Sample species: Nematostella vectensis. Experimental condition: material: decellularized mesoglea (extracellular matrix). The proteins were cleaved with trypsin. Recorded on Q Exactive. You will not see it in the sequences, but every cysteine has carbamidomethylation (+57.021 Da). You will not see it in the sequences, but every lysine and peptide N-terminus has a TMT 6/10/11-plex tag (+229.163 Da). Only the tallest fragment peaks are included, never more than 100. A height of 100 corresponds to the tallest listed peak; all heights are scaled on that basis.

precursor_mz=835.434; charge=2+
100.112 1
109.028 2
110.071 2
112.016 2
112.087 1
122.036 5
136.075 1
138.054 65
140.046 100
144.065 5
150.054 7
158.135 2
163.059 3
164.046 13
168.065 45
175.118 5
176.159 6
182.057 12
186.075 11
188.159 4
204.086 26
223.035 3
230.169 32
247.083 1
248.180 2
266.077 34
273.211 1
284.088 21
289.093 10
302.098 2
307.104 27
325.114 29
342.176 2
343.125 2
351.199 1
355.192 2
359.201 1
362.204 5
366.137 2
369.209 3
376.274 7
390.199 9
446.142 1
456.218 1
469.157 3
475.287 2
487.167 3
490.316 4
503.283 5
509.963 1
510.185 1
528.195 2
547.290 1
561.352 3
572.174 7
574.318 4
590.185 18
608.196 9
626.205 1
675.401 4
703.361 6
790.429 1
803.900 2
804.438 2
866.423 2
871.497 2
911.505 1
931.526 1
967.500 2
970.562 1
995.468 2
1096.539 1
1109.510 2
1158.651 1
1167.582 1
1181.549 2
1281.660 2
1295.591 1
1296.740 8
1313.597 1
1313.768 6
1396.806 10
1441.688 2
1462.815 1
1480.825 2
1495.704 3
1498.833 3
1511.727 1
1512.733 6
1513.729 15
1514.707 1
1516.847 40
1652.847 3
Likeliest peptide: CLAEYENANK, fairly confident
Modified residues: only the fixed ones; Calculated monoisotopic mass: 1668.8547 Da; Explained intensity: 13%; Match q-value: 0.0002; Protein match: Sorting nexin (NEMVEDRAFT_v1g161158, A7RP73); Observed mass: 1668.853 Da; Residues whose order the peaks leave open: none
Interpreted peaks:
ion	m/z
y1	376.274
y2	490.316
y3	561.352
y4	675.401
y5	804.438
y6	967.500
y7	1096.539
y8	1167.582
b1	390.199
b2	503.283
b3	574.318
b4	703.361
b5	866.423
b6	995.468
b7	1109.510
a1	362.204
a2	475.287
imm. Y	136.075
tag ion	230.169